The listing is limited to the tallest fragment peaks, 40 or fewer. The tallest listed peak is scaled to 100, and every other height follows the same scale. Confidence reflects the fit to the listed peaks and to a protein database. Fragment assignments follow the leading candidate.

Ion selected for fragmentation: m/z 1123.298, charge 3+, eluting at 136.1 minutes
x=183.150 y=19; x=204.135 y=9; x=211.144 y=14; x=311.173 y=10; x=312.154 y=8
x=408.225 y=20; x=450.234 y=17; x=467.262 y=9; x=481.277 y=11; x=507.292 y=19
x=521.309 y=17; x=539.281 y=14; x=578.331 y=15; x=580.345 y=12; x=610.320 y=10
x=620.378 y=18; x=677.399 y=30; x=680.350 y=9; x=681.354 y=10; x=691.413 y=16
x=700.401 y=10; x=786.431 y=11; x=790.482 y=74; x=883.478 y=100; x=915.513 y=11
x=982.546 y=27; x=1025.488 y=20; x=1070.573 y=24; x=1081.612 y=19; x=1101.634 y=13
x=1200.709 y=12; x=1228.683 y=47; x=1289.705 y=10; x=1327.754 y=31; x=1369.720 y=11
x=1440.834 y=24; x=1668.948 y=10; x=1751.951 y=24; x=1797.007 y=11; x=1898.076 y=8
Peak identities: 204.135 y2 +GK | 786.431 y6 | 883.478 y7 +P | 982.546 y8 +V | 1081.612 y9 +V | 1228.683 y10 +F | 1327.754 y11 +V | 1440.834 y12 +L | 1668.948 y14 +DI | 1797.007 y16 +GA | 1289.705 y24++ | 211.144 b2 +LP | 521.309 b5 +PNV | 620.378 b6 +V | 691.413 b7 +A | 790.482 b8 +V | 1101.634 b11 +PDV | 1200.709 b12 +V | 183.150 a2 | 311.173 internal PNV | 312.154 internal VPD | 408.225 internal PPNV | 481.277 internal PNVVA | 507.292 internal PPNVV | 539.281 internal PDVVQ | 578.331 internal PPNVVA | 580.345 internal PNVVAV | 610.320 internal PDVVQA | 680.350 internal PH(+57.02)QFI
Call: LPPNVVAVPDVVQAATGADILVFVVPH(+57.02)QFIGK (favoured)

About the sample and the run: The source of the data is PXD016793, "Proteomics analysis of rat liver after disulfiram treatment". The biological source of the sample is Rattus norvegicus. The protein sample was treated with trypsin for digestion. Tandem mass spectra were obtained on Q Exactive by means of HCD fragmentation.